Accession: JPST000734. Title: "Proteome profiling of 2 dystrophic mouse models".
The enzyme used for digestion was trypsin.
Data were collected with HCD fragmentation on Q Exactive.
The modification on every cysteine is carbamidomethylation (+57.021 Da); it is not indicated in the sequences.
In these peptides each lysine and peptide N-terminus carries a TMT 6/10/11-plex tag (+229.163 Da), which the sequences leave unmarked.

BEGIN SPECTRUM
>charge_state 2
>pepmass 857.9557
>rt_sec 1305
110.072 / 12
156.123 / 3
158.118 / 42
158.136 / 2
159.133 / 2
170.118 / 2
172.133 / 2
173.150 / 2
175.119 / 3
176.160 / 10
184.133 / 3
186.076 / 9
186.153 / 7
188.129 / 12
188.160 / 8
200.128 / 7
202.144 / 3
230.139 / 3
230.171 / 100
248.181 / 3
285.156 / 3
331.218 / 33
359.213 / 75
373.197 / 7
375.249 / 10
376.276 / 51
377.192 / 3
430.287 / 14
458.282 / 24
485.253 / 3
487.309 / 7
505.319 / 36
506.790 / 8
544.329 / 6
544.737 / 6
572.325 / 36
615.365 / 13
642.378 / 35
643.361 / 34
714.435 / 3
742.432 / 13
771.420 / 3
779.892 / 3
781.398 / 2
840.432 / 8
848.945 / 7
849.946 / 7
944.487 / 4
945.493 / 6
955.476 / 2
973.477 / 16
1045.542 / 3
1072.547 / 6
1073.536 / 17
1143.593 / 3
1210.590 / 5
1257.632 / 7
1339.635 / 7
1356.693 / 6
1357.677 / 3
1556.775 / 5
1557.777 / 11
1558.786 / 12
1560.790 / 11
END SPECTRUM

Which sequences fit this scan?
EVNAVDSEHEK - 99%

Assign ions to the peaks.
{"110.072": "H immonium", "230.171": "cleaved tag", "285.156": "int(VNA)", "331.218": "a1", "359.213": "b1", "376.276": "y1", "430.287": "a2", "458.282": "b2", "487.309": "y2-H2O", "505.319": "y2", "544.329": "a3", "572.325": "b3", "615.365": "a4", "642.378": "y3", "643.361": "b4", "714.435": "a5", "742.432": "b5", "771.420": "y4", "840.432": "b6-NH3", "848.945": "p-H2O(2+)", "944.487": "b7", "955.476": "y6-H2O", "973.477": "y6", "1045.542": "a8", "1072.547": "y7", "1073.536": "b8", "1143.593": "y8", "1210.590": "b9", "1257.632": "y9", "1339.635": "b10", "1356.693": "y10"}

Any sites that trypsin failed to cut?
Missed cleavages: none.

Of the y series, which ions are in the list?
y1, y2, y3, y4, y6, y7, y8, y9 and y10.

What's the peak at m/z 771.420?
The peak at m/z 771.420 comes from y4, that is, the last 4 residues (EHEK), charge 1+.

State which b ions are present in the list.
b1, b2, b3, b4, b5, b7, b8, b9 and b10.